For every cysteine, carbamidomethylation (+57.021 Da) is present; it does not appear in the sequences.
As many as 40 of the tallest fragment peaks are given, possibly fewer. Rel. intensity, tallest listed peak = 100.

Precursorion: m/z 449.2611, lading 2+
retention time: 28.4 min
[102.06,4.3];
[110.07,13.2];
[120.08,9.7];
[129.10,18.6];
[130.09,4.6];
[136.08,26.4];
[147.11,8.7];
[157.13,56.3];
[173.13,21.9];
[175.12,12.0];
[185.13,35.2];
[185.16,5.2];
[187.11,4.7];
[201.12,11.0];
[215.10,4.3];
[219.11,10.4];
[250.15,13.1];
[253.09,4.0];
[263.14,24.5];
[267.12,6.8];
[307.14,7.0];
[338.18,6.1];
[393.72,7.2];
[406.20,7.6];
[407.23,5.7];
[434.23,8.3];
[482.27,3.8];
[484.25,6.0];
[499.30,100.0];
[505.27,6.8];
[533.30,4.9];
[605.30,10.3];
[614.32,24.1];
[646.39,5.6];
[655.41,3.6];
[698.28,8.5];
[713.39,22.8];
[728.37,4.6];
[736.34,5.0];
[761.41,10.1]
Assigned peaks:
157.13	a2
175.12	y1
185.13	b2
187.11	internal VD-CO
215.10	internal VD
250.15	y4++
482.27	y4-NH3
499.30	y4
614.32	y5
713.39	y6
Best hit: ALVDPVQR (98%)
Modifications: none
Molecular formula: C39H68N12O12
Calculated mass: 896.5080 Da
Matched intensity: 50%
From protein: Very long-chain specific acyl-CoA dehydrogenase, mitochondrial (LOC116295518, A0A6P8HV19)
Residues: 86-93
Precursor neutral mass: 896.508 Da
Residues the ladder does not order: A1-L2, P5-Q7

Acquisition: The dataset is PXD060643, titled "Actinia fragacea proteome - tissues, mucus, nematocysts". Organism of origin: Actinia fragacea. Conditions of this sample: material: nematocysts; extract: SDT buffer protein extract, trypsin digest. Digestion: trypsin. Acquisition was done on Q Exactive HF.